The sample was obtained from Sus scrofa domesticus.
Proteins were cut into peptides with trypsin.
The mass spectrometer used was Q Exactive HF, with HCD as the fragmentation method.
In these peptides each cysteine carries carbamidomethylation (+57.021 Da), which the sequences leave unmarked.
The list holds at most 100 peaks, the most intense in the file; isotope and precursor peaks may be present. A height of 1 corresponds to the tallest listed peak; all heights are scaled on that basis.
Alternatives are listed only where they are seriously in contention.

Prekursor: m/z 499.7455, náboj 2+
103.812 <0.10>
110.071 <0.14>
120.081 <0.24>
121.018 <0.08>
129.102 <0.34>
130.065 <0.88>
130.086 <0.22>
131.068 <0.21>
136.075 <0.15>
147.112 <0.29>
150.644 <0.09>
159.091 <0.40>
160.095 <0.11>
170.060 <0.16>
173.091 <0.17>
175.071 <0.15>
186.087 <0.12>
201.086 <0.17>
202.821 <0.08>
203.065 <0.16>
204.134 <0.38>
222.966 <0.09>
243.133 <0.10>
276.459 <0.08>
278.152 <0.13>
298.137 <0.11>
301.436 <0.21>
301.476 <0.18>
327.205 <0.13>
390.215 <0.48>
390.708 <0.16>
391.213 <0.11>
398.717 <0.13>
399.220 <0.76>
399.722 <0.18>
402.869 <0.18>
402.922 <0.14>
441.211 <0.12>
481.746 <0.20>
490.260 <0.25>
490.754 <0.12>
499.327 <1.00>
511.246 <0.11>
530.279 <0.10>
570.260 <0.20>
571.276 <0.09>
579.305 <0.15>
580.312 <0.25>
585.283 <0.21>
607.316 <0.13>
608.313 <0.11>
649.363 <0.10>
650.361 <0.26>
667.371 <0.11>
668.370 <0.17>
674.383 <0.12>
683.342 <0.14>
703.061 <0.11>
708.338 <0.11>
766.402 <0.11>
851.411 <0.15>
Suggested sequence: DSLLEYMK - 0.99
Mods: none; Elemental formula: C44H71N9O15S; Calculated mass: 997.4790 Da; Matched intensity: 17%; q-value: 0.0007; Neutral mass: 997.476 Da; Residues whose order the peaks leave open: D1-S2
Assignments:
* 147.112 = y1
* 278.152 = y2
* 441.211 = y3
* 570.260 = y4
* 683.342 = y5
* 398.717 = y6++
* 203.065 = b2
* 129.102 = y1-H2O
* 130.086 = y1-NH3
* 298.137 = b3-H2O
* 175.071 = a2
* 136.075 = Imm-Y